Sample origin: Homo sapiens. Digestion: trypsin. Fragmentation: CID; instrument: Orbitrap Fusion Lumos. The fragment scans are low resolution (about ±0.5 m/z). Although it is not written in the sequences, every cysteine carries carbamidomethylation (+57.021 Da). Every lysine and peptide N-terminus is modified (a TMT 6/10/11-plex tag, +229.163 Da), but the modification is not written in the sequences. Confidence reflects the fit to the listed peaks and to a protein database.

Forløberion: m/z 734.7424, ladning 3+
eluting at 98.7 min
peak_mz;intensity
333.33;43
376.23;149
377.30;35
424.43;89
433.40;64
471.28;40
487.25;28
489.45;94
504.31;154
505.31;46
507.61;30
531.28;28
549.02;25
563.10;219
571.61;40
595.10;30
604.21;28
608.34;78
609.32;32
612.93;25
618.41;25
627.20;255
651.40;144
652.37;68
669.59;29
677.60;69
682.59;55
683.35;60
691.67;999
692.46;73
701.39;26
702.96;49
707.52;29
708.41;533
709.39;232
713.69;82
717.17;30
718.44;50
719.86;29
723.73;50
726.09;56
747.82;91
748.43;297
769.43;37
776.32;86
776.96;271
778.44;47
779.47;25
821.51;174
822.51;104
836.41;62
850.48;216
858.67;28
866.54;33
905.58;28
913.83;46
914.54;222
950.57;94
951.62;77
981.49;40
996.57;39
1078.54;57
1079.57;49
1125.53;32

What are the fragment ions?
[(376.23, "y1 +K"), (504.31, "y2 +Q"), (651.40, "y3 +F"), (708.41, "y4 +G"), (821.51, "y5 +I"), (950.57, "y6 +E"), (1078.54, "y7 +Q"), (769.43, "y11^2"), (866.54, "y13^2 +HG"), (471.28, "b3 +AAV"), (608.34, "b4 +H"), (778.44, "b6 +GL"), (996.57, "b8 +SM"), (563.10, "b9^2 +Q"), (627.20, "b10^2 +Q"), (691.67, "b11^2 +E"), (747.82, "b12^2 +I"), (776.32, "b13^2 +G"), (487.25, "y2-NH3"), (424.43, "b7-H2O^2"), (377.30, "y1+i"), (505.31, "y2+i"), (609.32, "b4+i"), (652.37, "y3+i"), (709.39, "y4+i"), (779.47, "b6+i"), (822.51, "y5+i"), (1079.57, "y7+i")]

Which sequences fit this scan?
AAVHGLSMQQEIGFQK (secure)

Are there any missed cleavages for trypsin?
None present.

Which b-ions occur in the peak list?
b3, b4, b6, b8, b9, b10, b11, b12 and b13.

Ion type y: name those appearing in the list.
y1, y2, y3, y4, y5, y6, y7, y11 and y13.

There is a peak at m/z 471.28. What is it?
The signal at m/z 471.28 is annotated b3: the first 3 residues (AAV), charge 1+.